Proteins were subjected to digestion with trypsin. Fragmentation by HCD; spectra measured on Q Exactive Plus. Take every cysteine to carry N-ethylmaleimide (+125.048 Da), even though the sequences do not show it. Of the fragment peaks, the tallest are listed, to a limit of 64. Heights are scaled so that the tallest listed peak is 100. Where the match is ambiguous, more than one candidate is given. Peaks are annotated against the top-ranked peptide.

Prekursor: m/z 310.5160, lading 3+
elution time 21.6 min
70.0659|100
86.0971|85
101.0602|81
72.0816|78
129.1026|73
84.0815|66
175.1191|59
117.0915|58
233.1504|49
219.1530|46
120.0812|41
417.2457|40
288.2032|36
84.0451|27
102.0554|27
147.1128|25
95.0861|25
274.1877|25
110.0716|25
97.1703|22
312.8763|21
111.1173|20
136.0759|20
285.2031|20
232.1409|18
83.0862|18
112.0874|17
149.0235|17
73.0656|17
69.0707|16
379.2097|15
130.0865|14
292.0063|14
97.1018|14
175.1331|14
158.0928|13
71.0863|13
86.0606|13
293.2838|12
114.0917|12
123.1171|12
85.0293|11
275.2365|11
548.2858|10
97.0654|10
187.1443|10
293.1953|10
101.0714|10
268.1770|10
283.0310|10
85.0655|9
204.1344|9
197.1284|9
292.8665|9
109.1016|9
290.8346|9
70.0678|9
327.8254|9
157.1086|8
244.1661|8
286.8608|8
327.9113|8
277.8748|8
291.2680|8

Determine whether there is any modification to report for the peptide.
No, nothing to report.

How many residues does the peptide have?
Its length is 7 residues.

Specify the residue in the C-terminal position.
Arginine (R).

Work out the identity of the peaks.
70.0659,imm. P
84.0451,imm. E-H2O
84.0815,imm. K-NH3
86.0971,imm. L/I
102.0554,imm. E
112.0874,imm. R-NH3
157.1086,y1-H2O+
158.0928,y1-NH3+
175.1191,y1+
268.1770,b2-NH3+
285.2031,b2+
288.2032,y2+
417.2457,y3+
548.2858,y4+

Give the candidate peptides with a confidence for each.
RKPMELR
Probability: 99%

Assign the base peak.
m/z 70.0659: imm. P, the immonium ion of proline.

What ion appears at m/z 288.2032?
mz=288.2032; ion=y2+; description=the last 2 residues (LR), charge 1+